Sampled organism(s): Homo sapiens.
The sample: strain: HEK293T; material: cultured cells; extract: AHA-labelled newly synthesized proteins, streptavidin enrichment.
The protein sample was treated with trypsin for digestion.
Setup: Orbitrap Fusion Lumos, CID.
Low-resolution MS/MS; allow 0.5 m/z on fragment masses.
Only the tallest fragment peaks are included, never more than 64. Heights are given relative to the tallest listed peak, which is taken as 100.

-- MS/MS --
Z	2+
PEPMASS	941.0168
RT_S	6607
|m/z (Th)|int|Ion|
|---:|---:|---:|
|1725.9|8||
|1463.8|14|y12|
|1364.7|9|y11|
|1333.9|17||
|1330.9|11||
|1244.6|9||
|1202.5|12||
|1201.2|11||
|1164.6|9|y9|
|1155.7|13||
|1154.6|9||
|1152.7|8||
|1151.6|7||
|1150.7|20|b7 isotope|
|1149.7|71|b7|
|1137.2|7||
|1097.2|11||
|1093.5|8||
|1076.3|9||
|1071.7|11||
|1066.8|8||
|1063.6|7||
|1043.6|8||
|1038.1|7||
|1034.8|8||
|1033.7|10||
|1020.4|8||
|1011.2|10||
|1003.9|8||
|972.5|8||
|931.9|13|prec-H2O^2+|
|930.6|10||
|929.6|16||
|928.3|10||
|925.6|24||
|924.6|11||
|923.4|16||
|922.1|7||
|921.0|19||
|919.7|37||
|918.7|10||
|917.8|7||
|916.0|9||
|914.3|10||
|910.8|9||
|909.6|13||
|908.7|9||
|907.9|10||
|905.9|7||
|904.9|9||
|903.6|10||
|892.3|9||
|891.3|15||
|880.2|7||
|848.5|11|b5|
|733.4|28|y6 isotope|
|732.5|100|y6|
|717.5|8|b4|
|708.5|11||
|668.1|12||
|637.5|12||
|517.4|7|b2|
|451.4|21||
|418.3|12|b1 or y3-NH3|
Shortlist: {"(tmtpro)-IVSLMWDPVTPYR": "99%"}
Mods: a TMTpro tag on the N-terminus
Formula: C82[13C]7H138N18[15N]2O22S
Theoretical neutral mass: 1880.0191 Da
Precursor mass error: -0.0 ppm
Share of listed intensity explained: 35%
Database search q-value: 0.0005
Protein: Elongator complex protein 1 (ELP1, O95163)
Location: 346-358
Organism: Homo sapiens
Neutral mass: 1880.019 Da
Order not shown by the fragments: S3-L4, W6-D7, P8-R13